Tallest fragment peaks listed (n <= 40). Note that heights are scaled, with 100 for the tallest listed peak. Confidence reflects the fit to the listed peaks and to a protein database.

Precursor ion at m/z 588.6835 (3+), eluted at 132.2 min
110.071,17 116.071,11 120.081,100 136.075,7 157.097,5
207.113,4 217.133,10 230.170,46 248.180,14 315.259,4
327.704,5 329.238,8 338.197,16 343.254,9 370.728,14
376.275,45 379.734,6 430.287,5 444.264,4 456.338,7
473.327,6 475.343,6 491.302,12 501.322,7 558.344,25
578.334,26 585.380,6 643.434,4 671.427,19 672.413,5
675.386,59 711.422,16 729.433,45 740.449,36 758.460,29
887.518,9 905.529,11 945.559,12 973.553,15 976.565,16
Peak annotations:
* 376.275 = y1
* 491.302 = y2
* 578.334 = y3
* 675.386 = y4
* 338.197 = y4^2
* 329.238 = b1
* 430.287 = b2
* 501.322 = b3
* 558.344 = b4
* 671.427 = b5
* 758.460 = b6
* 905.529 = b7
* 976.565 = b8
* 740.449 = b6-18
* 887.518 = b7-18
* 473.327 = a3
* 643.434 = a5
* 120.081 = imm. F
* 230.170 = intact tag
Sequence: (tmt)-VTAGISFAIPSDK(tmt) (confidence 0.99)
Molecular formula: C75[13C]8H136N16[15N]2O23
Monoisotopic mass: 1763.0235 Da
Matched intensity: 68%
Protein: Serine protease HTRA1 (Htra1, Q9R118)
Protein positions: 347-359
Protein's organism: Mus musculus
Measured neutral mass: 1763.029 Da
Order not shown by the fragments: none

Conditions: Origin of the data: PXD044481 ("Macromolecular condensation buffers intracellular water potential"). The analysed material came from Mus musculus. Recorded for this sample: material: primary lung fibroblasts; tmt channels: control, hypoosmotic, hyperosmotic, low temperature, high temperature (duplicates) mixed in one run. Digestion protease: trypsin. Measured on Q Exactive (HCD).